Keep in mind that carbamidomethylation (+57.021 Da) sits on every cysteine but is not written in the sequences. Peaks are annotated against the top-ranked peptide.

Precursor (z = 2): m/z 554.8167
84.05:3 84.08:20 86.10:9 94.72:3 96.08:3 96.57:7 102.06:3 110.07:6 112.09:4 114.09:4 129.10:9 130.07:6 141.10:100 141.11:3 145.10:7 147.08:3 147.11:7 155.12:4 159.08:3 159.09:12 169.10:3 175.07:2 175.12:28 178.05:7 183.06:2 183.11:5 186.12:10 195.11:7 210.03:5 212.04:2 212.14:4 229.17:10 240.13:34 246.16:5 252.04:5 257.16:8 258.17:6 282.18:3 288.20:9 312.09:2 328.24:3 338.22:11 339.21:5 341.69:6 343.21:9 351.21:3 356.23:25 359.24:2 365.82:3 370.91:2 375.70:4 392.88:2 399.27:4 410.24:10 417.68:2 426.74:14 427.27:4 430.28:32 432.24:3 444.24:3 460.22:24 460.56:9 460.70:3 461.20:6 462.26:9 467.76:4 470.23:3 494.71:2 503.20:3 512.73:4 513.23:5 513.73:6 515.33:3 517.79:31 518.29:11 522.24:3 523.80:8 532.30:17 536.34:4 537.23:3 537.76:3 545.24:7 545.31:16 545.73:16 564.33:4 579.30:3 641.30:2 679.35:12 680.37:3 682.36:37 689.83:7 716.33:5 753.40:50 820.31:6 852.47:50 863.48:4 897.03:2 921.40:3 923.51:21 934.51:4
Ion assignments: y1 175.12, y2 246.16, y3 359.24, y4 430.28, y5 545.31, y6 682.36, y6++ 341.69, y8 923.51, y8++ 462.26, b2 186.12, b4 427.27, b5 564.33, b6 679.35, b7++ 375.70, b8 863.48, b8++ 432.24, b9 934.51, b9++ 467.76, y9-NH3++ 517.79, b2-NH3 169.10, b3-NH3 282.18, b4-NH3 410.24, a4 399.27, Imm-Q-NH3 84.05, Imm-K-NH3 84.08, Imm-L/I 86.10, Imm-H 110.07, Imm-R-NH3 112.09
Ranking:
1. GKLQHDAIAR	99%
Modified residues: none
Theoretical neutral mass: 1107.6149 Da
Intensity explained: 32%
Cleavages seen: 7 of 9
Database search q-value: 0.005
Order not shown by the fragments: G1-K2, L3-Q4

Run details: Taxon: Caenorhabditis elegans. Sample conditions: fraction: gel slice 7. Digestion protease: trypsin. Instrument used: Q Exactive. Fragmentation used: HCD.